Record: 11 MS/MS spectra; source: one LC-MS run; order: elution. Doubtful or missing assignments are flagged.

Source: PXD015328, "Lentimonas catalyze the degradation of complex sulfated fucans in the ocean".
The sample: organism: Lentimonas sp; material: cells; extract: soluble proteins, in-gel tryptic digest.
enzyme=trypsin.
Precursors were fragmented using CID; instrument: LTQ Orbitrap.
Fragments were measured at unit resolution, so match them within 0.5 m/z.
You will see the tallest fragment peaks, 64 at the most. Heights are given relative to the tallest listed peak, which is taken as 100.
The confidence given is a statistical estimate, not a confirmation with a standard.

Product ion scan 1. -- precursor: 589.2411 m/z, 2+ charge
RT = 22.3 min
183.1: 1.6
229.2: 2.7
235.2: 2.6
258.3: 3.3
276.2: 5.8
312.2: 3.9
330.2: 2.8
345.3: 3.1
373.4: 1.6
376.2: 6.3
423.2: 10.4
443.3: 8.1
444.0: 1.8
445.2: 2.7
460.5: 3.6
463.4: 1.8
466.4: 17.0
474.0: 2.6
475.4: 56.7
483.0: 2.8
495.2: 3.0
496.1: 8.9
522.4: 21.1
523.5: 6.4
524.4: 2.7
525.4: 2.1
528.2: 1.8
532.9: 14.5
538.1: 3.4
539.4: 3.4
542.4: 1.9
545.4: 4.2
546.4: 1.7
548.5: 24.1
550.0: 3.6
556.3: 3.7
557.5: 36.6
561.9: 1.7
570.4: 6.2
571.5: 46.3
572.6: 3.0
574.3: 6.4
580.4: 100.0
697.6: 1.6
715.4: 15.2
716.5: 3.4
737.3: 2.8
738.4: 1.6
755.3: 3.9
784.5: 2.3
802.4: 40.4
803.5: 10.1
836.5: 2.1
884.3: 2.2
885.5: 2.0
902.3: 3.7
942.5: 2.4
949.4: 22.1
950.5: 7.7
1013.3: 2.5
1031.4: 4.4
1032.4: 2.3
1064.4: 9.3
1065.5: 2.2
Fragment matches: 276.2 y2 +EK; 423.2 y3 +M(+15.99); 715.4 y5 +EY; 802.4 y6 +S; 949.4 y7 +M(+15.99); 475.4 y7(2+); 1064.4 y8 +D; 532.9 y8(2+); 229.2 b2 +ID; 376.2 b3 +M(+15.99); 755.3 b6 +SEY; 902.3 b7 +M(+15.99); 1031.4 b8 +E; 466.4 y7-18(2+); 445.2 b4-18; 574.3 b5-18; 737.3 b6-18; 884.3 b7-18; 580.4 precursor-18(2+); 716.5 y5+i; 738.4 b6-18+i; 803.5 y6+i; 950.5 y7+i; 1032.4 b8+i; 1065.5 y8+i
Shortlist: {"IDM(+15.99)SEYM(+15.99)EK": 0.95}
Modified residues: oxidation on M3 and oxidation on M7

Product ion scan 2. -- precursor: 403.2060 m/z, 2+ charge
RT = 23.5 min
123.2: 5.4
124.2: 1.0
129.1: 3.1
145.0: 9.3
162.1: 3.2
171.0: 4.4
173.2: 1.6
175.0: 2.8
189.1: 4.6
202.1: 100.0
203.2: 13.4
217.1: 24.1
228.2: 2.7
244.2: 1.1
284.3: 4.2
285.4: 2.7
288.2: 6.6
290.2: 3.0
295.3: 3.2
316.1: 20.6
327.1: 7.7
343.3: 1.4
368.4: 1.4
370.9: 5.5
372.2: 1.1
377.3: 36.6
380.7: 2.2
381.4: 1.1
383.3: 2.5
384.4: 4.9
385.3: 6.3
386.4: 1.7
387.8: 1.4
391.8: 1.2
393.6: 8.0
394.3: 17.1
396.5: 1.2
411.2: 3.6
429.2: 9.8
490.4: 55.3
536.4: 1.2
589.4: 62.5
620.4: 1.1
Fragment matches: 290.2 y2 +DR; 377.3 y3 +S; 490.4 y4 +L; 589.4 y5 +V; 295.3 y5(2+); 217.1 b2 +TD; 316.1 b3 +V; 429.2 b4 +L; 411.2 b4-18; 189.1 a2; 288.2 a3; 394.3 precursor-18(2+)
Shortlist: {"TDVLSDR": 0.80}

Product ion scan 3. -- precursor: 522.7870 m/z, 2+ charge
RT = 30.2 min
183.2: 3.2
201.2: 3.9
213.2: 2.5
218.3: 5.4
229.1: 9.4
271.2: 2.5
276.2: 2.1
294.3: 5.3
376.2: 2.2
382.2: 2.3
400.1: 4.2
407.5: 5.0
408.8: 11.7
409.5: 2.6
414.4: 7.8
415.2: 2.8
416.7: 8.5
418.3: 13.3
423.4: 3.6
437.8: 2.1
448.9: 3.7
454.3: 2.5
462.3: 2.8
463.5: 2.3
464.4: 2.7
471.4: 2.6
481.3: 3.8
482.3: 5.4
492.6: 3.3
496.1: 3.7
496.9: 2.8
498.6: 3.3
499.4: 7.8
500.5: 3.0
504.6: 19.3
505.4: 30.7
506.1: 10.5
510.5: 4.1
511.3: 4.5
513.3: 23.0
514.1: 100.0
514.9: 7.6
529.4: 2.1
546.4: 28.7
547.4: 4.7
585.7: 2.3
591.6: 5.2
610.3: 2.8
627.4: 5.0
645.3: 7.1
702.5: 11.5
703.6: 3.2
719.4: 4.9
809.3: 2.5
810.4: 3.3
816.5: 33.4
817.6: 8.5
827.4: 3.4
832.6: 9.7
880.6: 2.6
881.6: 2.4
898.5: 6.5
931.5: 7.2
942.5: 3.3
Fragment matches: 218.3 y2 +AK; 418.3 y4 +SL; 546.4 y5 +Q; 645.3 y6 +V; 702.5 y7 +G; 816.5 y8 +N; 408.8 y8(2+); 931.5 y9 +D; 229.1 b2 +LD; 499.4 b5 +NGV; 898.5 b9; 529.4 y5-17; 382.2 b4-18; 481.3 b5-18; 482.3 b5-17; 610.3 b6-17; 810.4 b8-17; 880.6 b9-18; 514.1 precursor-18(2+); 500.5 b5+i; 547.4 y5+i; 703.6 y7+i; 817.6 y8+i
Shortlist: {"LDNGVQSLAK": 0.50, "LDNGVQSIAK": 0.50}

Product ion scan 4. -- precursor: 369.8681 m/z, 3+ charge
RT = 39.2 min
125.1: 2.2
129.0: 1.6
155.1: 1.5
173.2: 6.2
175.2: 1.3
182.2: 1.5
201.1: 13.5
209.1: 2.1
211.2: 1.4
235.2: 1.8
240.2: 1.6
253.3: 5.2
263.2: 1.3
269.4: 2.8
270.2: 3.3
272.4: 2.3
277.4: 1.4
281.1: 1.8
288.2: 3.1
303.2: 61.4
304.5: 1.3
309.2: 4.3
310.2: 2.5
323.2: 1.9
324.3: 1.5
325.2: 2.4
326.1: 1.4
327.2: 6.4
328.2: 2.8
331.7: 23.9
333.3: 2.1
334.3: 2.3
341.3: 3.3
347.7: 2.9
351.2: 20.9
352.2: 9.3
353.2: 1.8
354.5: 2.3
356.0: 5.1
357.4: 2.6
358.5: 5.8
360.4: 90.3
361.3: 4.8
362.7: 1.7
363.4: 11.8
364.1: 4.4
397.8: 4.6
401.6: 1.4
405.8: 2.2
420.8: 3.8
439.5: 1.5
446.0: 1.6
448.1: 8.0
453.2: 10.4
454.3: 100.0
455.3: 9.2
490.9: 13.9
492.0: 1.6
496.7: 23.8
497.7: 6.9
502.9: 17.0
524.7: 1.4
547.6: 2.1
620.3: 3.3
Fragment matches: -
Shortlist: unknown

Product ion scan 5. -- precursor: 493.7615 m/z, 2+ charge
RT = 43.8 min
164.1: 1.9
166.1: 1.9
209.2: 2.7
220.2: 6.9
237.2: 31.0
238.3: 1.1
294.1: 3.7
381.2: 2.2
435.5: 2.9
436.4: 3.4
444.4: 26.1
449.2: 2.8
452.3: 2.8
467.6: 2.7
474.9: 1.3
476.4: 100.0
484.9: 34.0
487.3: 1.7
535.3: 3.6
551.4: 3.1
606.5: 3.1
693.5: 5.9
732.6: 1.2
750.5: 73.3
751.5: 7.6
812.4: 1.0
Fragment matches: 436.4 y3 +FNR; 535.3 y4 +V; 606.5 y5 +A; 693.5 y6 +S; 750.5 y7 +G; 444.4 y8(2+) +H; 237.2 b2 +VH; 294.1 b3 +G; 381.2 b4 +S; 452.3 b5 +A; 551.4 b6 +V; 812.4 b8 +FN; 220.2 b2-17; 209.2 a2; 484.9 precursor-18(2+); 751.5 y7+i
Shortlist: {"VHGSAVFNR": 0.99}
Modified residues: none

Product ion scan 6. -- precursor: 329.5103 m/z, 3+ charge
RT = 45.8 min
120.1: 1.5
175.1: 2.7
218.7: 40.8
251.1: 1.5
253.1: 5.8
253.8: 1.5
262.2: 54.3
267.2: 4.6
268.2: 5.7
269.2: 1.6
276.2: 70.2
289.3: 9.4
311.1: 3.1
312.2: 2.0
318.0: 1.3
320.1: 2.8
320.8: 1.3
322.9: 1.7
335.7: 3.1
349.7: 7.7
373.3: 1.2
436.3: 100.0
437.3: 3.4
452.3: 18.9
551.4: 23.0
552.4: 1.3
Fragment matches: 175.1 y1 +R; 289.3 y2 +N; 436.3 y3 +F; 218.7 y3(2+); 268.2 y4(2+) +V; 452.3 b5; 551.4 b6 +V; 349.7 b7(2+) +F; 267.2 b6-18(2+); 276.2 b6(2+) or b3-18; 120.1 immonium F; 437.3 y3+i; 552.4 b6+i
Shortlist: {"VHGSAVFNR": 0.85}
Modified residues: none

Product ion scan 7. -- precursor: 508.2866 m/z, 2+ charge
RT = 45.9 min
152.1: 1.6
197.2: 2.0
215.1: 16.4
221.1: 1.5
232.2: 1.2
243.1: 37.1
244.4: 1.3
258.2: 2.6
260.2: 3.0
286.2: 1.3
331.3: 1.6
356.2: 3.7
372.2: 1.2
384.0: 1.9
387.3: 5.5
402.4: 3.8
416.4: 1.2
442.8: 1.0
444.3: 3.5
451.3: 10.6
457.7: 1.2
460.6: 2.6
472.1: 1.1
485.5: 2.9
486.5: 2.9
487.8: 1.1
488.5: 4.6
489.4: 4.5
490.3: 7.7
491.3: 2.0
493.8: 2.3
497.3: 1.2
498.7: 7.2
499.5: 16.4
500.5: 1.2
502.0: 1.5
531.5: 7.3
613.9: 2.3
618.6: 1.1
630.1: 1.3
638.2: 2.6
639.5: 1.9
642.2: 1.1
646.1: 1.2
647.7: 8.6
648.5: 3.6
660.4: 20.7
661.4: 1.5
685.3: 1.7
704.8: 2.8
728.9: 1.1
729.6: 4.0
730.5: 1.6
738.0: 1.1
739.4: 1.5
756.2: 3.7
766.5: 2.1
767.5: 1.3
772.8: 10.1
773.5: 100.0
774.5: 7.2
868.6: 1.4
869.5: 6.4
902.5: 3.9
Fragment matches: 260.2 y2 +LK; 402.4 y4 +AA; 531.5 y5 +E; 660.4 y6 +E; 773.5 y7 +I; 387.3 y7(2+); 902.5 y8 +E; 243.1 b2 +LE; 356.2 b3 +I; 485.5 b4 +E; 869.5 b8; 215.1 a2; 499.5 precursor-18(2+); 661.4 y6+i; 774.5 y7+i
Shortlist: {"LEIEEAALK": 0.98}
Modified residues: none

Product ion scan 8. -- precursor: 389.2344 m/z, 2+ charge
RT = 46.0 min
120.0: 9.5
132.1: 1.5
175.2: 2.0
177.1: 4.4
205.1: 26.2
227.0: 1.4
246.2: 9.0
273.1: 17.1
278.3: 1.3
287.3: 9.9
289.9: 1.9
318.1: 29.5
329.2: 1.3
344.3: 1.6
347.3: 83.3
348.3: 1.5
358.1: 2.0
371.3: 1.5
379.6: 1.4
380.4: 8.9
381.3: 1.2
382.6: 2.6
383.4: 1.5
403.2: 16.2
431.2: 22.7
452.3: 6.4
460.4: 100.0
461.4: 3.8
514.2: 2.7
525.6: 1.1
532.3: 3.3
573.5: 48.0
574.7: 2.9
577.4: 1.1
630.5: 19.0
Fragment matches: 246.2 y2 +AR; 347.3 y3 +T; 460.4 y4 +I; 573.5 y5 +L; 287.3 y5(2+); 630.5 y6 +G; 205.1 b2 +FG; 318.1 b3 +L; 431.2 b4 +I; 532.3 b5 +T; 514.2 b5-18; 177.1 a2; 403.2 a4; 380.4 precursor-18(2+); 461.4 y4+i; 574.7 y5+i
Shortlist: {"FGLITAR": 0.95}
Modified residues: none

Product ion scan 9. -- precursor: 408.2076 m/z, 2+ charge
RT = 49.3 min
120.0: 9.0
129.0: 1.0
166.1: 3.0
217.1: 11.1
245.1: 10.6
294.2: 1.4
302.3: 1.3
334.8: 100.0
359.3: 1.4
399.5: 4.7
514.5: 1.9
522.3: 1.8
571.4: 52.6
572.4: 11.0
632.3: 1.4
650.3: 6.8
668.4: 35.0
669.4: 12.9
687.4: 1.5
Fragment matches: 571.4 y5; 668.4 y6 +P; 334.8 y6(2+); 245.1 b2 +FP; 359.3 b4 +GG; 522.3 b5 +Y; 669.4 b6 +F; 650.3 y6-18; 217.1 a2; 399.5 precursor-18(2+); 572.4 y5+i
Shortlist: {"FPGGYFK": 0.95}
Modified residues: none

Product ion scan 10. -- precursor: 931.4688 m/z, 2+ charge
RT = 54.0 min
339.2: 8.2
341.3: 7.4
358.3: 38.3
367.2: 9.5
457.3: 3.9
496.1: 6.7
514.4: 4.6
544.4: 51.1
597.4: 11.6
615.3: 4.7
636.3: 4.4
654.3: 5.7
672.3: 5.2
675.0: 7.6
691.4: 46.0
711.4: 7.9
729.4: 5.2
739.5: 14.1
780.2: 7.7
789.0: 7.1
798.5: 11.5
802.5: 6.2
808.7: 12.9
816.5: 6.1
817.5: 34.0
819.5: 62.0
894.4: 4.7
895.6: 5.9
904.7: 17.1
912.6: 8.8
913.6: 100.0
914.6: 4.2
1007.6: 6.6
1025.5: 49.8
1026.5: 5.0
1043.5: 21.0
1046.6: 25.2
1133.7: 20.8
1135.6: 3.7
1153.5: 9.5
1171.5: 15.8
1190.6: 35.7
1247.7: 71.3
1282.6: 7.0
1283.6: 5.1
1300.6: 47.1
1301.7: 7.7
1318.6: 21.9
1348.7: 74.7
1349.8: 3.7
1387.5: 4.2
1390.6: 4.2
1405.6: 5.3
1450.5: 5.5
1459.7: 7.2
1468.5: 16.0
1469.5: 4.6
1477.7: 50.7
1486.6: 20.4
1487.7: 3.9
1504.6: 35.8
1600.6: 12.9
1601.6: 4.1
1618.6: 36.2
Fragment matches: 358.3 y3 +NPK; 457.3 y4 +V; 544.4 y5 +S; 691.4 y6 +F; 819.5 y7 +Q; 1046.6 y9 +NI; 1133.7 y10 +S; 1190.6 y11 +G; 1247.7 y12 +G; 1348.7 y13 +T; 675.0 y13(2+); 1477.7 y14 +E; 739.5 y14(2+); 789.0 y15(2+) +V; 817.5 y16(2+) +G; 514.4 b5; 615.3 b6 +T; 672.3 b7 +G; 729.4 b8 +G; 816.5 b9 +S; 1043.5 b11 +NI; 1171.5 b12 +Q; 1318.6 b13 +F; 1405.6 b14 +S; 1504.6 b15 +V; 1618.6 b16 +N; 341.3 y3-17; 802.5 y7-17; 1459.7 y14-18; 367.2 b4-18; 496.1 b5-18; 597.4 b6-18; 654.3 b7-18; 711.4 b8-18; 798.5 b9-18; 912.6 b10-18; 1025.5 b11-18; 1153.5 b12-18; 1300.6 b13-18; 1486.6 b15-18; 1600.6 b16-18; 1349.8 y13+i
Shortlist: {"EVGVETGGSNIQFSVNPK": 0.99}
Modified residues: none

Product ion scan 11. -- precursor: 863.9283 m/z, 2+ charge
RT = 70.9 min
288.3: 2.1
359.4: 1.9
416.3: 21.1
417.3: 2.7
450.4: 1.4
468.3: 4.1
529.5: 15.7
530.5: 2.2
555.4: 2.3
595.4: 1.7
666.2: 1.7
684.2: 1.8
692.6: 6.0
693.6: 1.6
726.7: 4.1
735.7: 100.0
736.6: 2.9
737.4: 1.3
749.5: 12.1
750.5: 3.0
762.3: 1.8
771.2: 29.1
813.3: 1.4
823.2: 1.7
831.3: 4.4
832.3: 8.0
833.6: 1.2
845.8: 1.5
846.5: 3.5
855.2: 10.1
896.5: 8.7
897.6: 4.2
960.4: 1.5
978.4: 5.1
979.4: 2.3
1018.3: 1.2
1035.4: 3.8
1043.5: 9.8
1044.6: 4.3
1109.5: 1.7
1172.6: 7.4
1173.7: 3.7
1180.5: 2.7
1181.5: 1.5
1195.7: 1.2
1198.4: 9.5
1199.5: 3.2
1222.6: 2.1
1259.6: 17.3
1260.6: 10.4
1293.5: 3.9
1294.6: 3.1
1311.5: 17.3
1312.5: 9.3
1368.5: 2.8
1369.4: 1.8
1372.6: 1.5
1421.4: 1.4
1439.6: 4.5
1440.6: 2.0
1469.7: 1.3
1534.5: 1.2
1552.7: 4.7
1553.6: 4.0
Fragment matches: 288.3 y2 +LR; 416.3 y4 +GA; 529.5 y5 +I; 692.6 y6 +Y; 749.5 y7 +G; 896.5 y8 +F; 1043.5 y9 +M(+15.99); 1172.6 y10 +E; 1259.6 y11 +S; 735.7 y13(2+) +PL; 771.2 y14(2+) +A; 468.3 b5; 555.4 b6 +S; 831.3 b8 +EM(+15.99); 978.4 b9 +F; 1035.4 b10 +G; 1198.4 b11 +Y; 1311.5 b12 +I; 1368.5 b13 +G; 1439.6 b14 +A; 1552.7 b15 +L; 813.3 b8-18; 960.4 b9-18; 1180.5 b11-18; 1293.5 b12-18; 855.2 precursor-18(2+); 417.3 y4+i; 530.5 y5+i; 693.6 y6+i; 750.5 y7+i; 897.6 y8+i; 979.4 b9+i; 1044.6 y9+i; 1173.7 y10+i; 1199.5 b11+i; 1260.6 y11+i; 1294.6 b12-18+i; 1312.5 b12+i; 1369.4 b13+i; 1440.6 b14+i; 1553.6 b15+i
Shortlist: {"ADAPLSEM(+15.99)FGYIGALR": 0.99}
Modified residues: oxidation on M8